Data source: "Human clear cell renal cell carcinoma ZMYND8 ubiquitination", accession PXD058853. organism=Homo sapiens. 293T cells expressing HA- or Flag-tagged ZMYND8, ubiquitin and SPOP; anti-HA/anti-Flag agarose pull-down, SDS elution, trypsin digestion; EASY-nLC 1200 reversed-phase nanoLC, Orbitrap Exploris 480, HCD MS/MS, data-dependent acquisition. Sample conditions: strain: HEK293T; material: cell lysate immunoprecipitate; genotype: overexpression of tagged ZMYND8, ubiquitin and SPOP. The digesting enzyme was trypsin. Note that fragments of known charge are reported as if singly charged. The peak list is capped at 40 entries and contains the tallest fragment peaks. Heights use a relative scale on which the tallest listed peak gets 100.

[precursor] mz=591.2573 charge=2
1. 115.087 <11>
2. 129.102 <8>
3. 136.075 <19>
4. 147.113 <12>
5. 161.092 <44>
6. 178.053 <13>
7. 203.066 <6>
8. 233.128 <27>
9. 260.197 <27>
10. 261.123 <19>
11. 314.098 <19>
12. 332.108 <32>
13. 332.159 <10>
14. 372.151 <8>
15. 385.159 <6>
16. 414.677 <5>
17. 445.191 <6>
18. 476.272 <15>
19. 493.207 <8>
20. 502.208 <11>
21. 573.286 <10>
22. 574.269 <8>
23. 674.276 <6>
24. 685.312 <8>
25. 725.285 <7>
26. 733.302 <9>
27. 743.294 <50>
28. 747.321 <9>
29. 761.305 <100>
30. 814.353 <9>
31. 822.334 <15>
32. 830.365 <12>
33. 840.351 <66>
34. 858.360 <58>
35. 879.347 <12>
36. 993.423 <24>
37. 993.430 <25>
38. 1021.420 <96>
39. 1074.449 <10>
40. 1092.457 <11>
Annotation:
  161.092 y(2) +AA
  674.276 b(6)
  761.305 b(7) +S
  858.360 b(8) +P
  1021.420 b(9) +Y
  1092.457 b(10) +A
  743.294 b(7)-H2O
  372.151 b(7)-H2O++
  840.351 b(8)-H2O
  502.208 b(9)-H2O++
  1074.449 b(10)-H2O
  830.365 a(8)
  993.423 a(9)
  233.128 internal PY-CO
  261.123 internal PY
  314.098 internal DES-H2O
  332.108 internal DES
  332.159 internal PYA
  136.075 immonium Y
Peptide candidates: {"ADRDESSPYAA": "99%"}
Formula: C48H72N14O21; Precursor mass error: +0.3 ppm; Explained intensity: 73%; Bonds covered: 5 of 10; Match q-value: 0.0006; Source protein: Small ribosomal subunit protein uS11 (RPS14, P62263); Precursor neutral mass: 1180.500 Da; Cleavage: one end was not made by the enzyme; Order not fixed by the main ion series: A1-S6